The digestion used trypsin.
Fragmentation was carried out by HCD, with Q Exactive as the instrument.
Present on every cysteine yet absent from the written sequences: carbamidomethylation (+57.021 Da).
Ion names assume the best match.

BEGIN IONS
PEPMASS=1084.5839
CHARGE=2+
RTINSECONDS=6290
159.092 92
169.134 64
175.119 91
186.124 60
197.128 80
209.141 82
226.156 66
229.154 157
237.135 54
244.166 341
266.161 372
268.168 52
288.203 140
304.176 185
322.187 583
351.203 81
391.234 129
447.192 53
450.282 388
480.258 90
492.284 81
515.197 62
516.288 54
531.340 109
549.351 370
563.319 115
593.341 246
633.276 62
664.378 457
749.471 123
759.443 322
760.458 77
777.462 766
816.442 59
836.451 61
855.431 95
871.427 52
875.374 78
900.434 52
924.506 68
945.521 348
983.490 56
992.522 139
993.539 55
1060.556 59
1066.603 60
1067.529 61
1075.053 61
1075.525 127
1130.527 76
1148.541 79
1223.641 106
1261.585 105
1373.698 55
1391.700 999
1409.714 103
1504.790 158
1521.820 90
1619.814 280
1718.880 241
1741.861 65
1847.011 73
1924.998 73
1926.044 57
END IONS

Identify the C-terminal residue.
K (lysine).

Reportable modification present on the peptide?
Nope.

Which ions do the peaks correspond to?
| m/z | ion |
|---|---|
| 159.092 | immonium W |
| 169.134 | internal PV-CO |
| 197.128 | internal PV |
| 226.156 | y2-H2O |
| 244.166 | y2 |
| 266.161 | internal HK |
| 268.168 | internal PVA |
| 304.176 | b3-H2O |
| 322.187 | b3 |
| 391.234 | y3 |
| 450.282 | b4 |
| 480.258 | internal HKVD |
| 492.284 | y4 |
| 531.340 | b5-H2O |
| 549.351 | b5 |
| 563.319 | y5 |
| 664.378 | b6 |
| 749.471 | a7 |
| 759.443 | y7 |
| 777.462 | b7 |
| 945.521 | y8 |
| 992.522 | y17++ |
| 1060.556 | y9 |
| 1223.641 | b11 |
| 1373.698 | y12-H2O |
| 1391.700 | y12 |
| 1409.714 | b12 |
| 1504.790 | y13 |
| 1619.814 | y14 |
| 1718.880 | y15 |
| 1924.998 | b17 |

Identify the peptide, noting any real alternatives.
- AIHKVDIPSFDWPVATFPK (firm)

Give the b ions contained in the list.
b3, b4, b5, b6, b7, b11, b12 and b17.

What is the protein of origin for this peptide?
(S)-3-amino-2-methylpropionate transaminase (NEMVEDRAFT_v1g227385, A7SPT6), residues 187 to 205.

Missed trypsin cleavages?
missed=1; after K4.

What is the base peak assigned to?
At m/z 1391.700: y12, corresponding to the last 12 residues (PSFDWPVATFPK), charge 1+.